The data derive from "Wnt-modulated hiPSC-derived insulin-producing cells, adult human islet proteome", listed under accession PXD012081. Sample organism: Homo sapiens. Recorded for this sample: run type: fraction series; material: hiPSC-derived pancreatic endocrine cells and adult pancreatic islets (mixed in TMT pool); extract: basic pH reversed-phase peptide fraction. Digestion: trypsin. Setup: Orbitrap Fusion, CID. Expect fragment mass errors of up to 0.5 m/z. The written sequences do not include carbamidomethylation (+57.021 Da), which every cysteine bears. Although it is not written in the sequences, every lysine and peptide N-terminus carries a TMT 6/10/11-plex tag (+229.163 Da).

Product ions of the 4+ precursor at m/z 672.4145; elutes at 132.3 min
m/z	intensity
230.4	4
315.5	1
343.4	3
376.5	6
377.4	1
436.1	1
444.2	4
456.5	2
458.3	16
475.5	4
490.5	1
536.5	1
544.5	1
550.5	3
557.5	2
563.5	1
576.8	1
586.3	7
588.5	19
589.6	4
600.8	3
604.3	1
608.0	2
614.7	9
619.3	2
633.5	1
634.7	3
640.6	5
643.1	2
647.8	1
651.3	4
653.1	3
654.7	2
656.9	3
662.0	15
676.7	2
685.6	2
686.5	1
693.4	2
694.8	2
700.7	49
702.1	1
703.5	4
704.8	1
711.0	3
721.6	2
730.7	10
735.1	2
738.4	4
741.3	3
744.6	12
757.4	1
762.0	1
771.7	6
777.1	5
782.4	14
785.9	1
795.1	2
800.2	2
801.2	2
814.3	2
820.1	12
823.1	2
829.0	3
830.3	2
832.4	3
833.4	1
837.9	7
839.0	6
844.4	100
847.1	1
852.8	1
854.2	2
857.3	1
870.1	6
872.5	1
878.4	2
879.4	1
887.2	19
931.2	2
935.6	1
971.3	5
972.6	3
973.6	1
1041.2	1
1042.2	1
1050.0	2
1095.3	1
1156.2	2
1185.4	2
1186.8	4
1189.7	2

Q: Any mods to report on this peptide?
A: No, nothing to report.

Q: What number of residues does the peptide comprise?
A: 18 amino acid residues.

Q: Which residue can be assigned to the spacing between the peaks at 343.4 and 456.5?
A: A gap of 113.1 fits leucine or isoleucine (L/I), residue mass 113.1.

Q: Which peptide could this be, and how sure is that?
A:
1. LITKPSEGTTLRVEDLVK, 99%

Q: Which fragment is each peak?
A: 700.7 -> b15 3+, 588.5 -> y3, 887.2 -> y14 2+, 458.3 -> b4 2+ or y2-NH3, 782.4 -> y17 3+, 730.7 -> y11 2+, 614.7 -> b7 2+, 376.5 -> y1, 703.5 -> y4, 475.5 -> y2, 589.6 -> y3 iso1, 343.4 -> b1, 456.5 -> b2, 377.4 -> y1 iso1

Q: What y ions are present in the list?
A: y1, y2, y3, y4, y11, y14 and y17.